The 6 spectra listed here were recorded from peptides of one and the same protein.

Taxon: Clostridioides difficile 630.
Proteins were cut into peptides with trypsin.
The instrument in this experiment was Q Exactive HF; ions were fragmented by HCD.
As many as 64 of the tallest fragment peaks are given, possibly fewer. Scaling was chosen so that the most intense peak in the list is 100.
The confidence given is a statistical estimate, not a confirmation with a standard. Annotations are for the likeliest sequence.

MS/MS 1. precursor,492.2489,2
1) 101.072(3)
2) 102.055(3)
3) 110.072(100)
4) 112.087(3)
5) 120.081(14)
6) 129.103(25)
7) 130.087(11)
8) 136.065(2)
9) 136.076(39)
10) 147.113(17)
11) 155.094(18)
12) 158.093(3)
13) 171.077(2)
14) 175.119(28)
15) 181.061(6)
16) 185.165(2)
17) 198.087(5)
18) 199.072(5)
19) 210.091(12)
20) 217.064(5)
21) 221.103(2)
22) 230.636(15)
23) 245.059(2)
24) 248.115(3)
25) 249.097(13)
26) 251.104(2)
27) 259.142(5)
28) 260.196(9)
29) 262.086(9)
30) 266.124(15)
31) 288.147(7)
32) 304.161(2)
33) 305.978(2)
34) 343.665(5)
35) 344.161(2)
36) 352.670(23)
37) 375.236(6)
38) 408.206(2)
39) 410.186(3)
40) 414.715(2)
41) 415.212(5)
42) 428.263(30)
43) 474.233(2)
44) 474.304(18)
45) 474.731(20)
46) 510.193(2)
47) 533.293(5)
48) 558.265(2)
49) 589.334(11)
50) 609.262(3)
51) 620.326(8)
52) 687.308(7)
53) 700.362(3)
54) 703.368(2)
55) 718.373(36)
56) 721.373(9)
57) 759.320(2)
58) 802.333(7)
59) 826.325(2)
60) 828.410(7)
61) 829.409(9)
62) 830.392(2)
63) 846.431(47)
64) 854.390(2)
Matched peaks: 175.119 -> y1 +R | 375.236 -> y3 +VT | 474.304 -> y4 +V | 589.334 -> y5 +D | 718.373 -> y6 +E | 846.431 -> y7 +Q | 266.124 -> b2 +HQ | 510.193 -> b4 +ED | 609.262 -> b5 +V | 158.093 -> y1-NH3 | 259.142 -> y2-NH3 | 700.362 -> y6-H2O | 829.409 -> y7-NH3 | 414.715 -> y7-H2O++ | 415.212 -> y7-NH3++ | 248.115 -> b2-H2O | 249.097 -> b2-NH3 | 101.072 -> imm Q | 102.055 -> imm E | 110.072 -> imm H | 112.087 -> imm R-NH3
First choice: HQEDVVTR (prob. 99%)

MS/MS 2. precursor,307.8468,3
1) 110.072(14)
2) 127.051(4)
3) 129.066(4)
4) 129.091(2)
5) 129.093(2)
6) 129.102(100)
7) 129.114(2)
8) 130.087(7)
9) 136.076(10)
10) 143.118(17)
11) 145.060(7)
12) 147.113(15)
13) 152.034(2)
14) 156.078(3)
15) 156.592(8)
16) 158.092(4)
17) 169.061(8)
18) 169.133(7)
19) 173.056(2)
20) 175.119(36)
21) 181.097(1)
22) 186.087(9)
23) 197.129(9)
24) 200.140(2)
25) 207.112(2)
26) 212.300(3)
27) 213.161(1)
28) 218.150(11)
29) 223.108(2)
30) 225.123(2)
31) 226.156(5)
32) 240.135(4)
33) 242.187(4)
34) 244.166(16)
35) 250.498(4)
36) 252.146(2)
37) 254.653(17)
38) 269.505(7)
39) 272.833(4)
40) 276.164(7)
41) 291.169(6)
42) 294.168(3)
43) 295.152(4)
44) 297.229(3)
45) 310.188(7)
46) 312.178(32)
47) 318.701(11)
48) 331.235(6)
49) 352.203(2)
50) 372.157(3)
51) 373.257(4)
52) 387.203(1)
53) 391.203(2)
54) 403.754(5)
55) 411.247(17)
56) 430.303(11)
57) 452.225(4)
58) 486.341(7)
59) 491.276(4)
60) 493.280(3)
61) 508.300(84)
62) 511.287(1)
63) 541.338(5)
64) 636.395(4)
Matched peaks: 175.119 -> y1 +R | 312.178 -> y2 +H | 156.592 -> y2++ | 411.247 -> y3 +V | 508.300 -> y4 +P | 254.653 -> y4++ | 636.395 -> y5 +K | 318.701 -> y5++ | 250.498 -> y6+++ +L | 403.754 -> y7++ +G | 269.505 -> y7+++ | 173.056 -> b2 +DG | 511.287 -> b5 +LKP | 158.092 -> y1-NH3 | 294.168 -> y2-H2O | 295.152 -> y2-NH3 | 491.276 -> y4-NH3 | 310.188 -> y5-NH3++ | 493.280 -> b5-H2O | 145.060 -> a2 | 169.133 -> int(PV-CO) | 197.129 -> int(PV) | 226.156 -> int(KP) | 242.187 -> int(LK) | 110.072 -> imm H | 129.114 -> imm R
First choice: DGLKPVHR (prob. 99%)

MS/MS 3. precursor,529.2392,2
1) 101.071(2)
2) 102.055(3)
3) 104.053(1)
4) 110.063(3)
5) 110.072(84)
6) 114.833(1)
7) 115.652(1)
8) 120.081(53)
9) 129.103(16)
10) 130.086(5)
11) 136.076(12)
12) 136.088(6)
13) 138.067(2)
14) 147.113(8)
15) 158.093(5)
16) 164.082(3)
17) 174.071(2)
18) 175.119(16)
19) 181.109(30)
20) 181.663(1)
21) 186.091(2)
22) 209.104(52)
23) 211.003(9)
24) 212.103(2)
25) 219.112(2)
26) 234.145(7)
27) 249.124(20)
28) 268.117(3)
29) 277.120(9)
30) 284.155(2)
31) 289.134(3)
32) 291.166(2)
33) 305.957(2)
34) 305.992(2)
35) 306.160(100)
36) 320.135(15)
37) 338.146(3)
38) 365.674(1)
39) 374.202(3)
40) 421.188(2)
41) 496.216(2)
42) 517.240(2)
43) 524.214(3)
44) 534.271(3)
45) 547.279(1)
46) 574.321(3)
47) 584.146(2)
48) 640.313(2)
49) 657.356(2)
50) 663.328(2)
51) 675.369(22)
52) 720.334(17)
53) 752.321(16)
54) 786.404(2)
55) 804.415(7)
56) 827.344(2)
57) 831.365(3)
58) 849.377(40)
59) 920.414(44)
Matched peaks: 175.119 -> y1 +R | 306.160 -> y2 +M | 421.188 -> y3 +D | 534.271 -> y4 +I | 720.334 -> y6 +GE | 849.377 -> y7 +E | 920.414 -> y8 +A | 209.104 -> b2 +HA | 338.146 -> b3 +E | 524.214 -> b5 +GE | 752.321 -> b7 +ID | 158.093 -> y1-NH3 | 289.134 -> y2-NH3 | 517.240 -> y4-NH3 | 831.365 -> y7-H2O | 320.135 -> b3-H2O | 181.109 -> a2 | 496.216 -> a5 | 102.055 -> imm E | 104.053 -> imm M | 110.072 -> imm H
First choice: HAEGEIDMR (prob. 99%)

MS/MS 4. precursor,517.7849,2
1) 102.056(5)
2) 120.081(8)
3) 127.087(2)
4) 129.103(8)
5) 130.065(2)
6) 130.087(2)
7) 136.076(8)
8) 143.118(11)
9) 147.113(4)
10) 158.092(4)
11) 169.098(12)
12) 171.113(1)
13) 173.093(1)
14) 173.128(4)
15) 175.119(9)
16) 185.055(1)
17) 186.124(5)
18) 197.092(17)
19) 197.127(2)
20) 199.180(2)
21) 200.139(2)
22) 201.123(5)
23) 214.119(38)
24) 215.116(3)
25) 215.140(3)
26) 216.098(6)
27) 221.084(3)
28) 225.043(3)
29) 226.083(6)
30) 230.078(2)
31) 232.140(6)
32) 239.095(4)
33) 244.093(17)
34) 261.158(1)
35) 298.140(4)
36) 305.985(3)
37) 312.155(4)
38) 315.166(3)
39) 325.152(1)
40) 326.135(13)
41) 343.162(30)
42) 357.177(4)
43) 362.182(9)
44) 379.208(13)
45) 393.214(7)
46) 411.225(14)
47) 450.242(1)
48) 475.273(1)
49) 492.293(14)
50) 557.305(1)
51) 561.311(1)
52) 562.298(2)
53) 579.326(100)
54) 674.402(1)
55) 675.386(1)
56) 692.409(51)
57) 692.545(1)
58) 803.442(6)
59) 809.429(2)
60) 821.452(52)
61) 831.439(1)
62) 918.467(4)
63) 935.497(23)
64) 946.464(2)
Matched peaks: 175.119 -> y1 +R | 232.140 -> y2 +G | 379.208 -> y3 +F | 492.293 -> y4 +L | 579.326 -> y5 +S | 692.409 -> y6 +I | 821.452 -> y7 +E | 411.225 -> y7++ | 935.497 -> y8 +N | 214.119 -> b2 +VN | 343.162 -> b3 +E | 158.092 -> y1-NH3 | 215.116 -> y2-NH3 | 362.182 -> y3-NH3 | 561.311 -> y5-H2O | 562.298 -> y5-NH3 | 674.402 -> y6-H2O | 675.386 -> y6-NH3 | 918.467 -> y8-NH3 | 197.092 -> b2-NH3 | 325.152 -> b3-H2O | 326.135 -> b3-NH3 | 186.124 -> a2 | 315.166 -> a3 | 173.128 -> int(IS-CO) | 201.123 -> int(IS) | 216.098 -> int(NE-CO) | 226.083 -> int(NE-H2O) | 244.093 -> int(NE) | 261.158 -> int(LF) | 357.177 -> int(NEI) | 102.056 -> imm E | 120.081 -> imm F
First choice: VNEISLFGR (prob. 99%)

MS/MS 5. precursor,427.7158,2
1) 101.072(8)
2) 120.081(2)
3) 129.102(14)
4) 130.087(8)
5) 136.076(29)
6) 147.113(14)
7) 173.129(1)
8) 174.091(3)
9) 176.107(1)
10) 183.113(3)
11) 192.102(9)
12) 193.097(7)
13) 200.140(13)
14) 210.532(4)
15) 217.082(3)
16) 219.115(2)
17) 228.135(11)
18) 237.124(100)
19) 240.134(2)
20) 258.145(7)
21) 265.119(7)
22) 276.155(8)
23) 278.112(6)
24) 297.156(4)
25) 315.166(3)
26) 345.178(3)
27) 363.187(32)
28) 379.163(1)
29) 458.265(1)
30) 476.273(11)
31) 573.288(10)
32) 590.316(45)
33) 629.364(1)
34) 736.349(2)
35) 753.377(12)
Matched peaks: 147.113 -> y1 +K | 276.155 -> y2 +E | 363.187 -> y3 +S | 476.273 -> y4 +I | 590.316 -> y5 +N | 753.377 -> y6 +Y | 265.119 -> b2 +TY | 379.163 -> b3 +N | 129.102 -> y1-H2O | 130.087 -> y1-NH3 | 258.145 -> y2-H2O | 345.178 -> y3-H2O | 458.265 -> y4-H2O | 573.288 -> y5-NH3 | 736.349 -> y6-NH3 | 237.124 -> a2 | 200.140 -> int(NI-CO) | 217.082 -> int(SE) | 228.135 -> int(NI) | 278.112 -> int(YN) | 297.156 -> int(NIS-H2O) | 315.166 -> int(NIS) | 136.076 -> imm Y
First choice: TYNISEK (prob. 99%)

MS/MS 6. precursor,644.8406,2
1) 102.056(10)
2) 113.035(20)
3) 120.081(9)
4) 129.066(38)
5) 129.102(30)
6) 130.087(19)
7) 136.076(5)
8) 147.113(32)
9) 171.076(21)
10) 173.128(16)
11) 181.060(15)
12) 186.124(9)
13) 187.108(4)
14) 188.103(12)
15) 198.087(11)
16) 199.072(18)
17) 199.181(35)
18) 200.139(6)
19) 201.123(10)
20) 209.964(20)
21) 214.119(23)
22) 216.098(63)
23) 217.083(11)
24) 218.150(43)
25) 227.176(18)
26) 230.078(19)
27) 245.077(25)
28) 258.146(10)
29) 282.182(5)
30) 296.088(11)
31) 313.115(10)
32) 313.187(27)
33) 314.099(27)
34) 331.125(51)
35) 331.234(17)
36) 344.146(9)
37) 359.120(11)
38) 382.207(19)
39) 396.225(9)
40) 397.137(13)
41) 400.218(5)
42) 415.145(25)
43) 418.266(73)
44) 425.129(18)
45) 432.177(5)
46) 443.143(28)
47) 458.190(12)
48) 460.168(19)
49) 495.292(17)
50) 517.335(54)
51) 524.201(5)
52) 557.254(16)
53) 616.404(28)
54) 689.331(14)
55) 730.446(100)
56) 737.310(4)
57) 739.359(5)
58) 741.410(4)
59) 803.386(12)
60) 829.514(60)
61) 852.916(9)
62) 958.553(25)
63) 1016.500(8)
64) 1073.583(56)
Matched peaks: 147.113 -> y1 +K | 218.150 -> y2 +A | 331.234 -> y3 +I | 418.266 -> y4 +S | 517.335 -> y5 +V | 616.404 -> y6 +V | 730.446 -> y7 +N | 829.514 -> y8 +V | 958.553 -> y9 +E | 1073.583 -> y10 +D | 216.098 -> b2 +TN | 331.125 -> b3 +D | 460.168 -> b4 +E | 129.102 -> y1-H2O | 130.087 -> y1-NH3 | 200.139 -> y2-H2O | 201.123 -> y2-NH3 | 198.087 -> b2-H2O | 199.072 -> b2-NH3 | 313.115 -> b3-H2O | 314.099 -> b3-NH3 | 443.143 -> b4-NH3 | 188.103 -> a2 | 186.124 -> int(VN-CO) | 187.108 -> int(VS) | 214.119 -> int(VN) | 217.083 -> int(DE-CO) | 230.078 -> int(ND) | 245.077 -> int(DE) | 313.187 -> int(VNV) | 344.146 -> int(DEV) | 359.120 -> int(NDE) | 400.218 -> int(NVVS) | 458.190 -> int(NDEV) | 102.056 -> imm E
First choice: TNDEVNVVSIAK (prob. 99%)

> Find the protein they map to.
DNA gyrase subunit A (gyrA, Q18C90).

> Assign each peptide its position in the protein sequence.
DGLKPVHR (38-45), HQEDVVTR (355-362), HAEGEIDMR (487-495), TYNISEK (737-743), VNEISLFGR (773-781), TNDEVNVVSIAK (791-802).

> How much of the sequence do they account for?
53 of 808 residues; coverage 7%.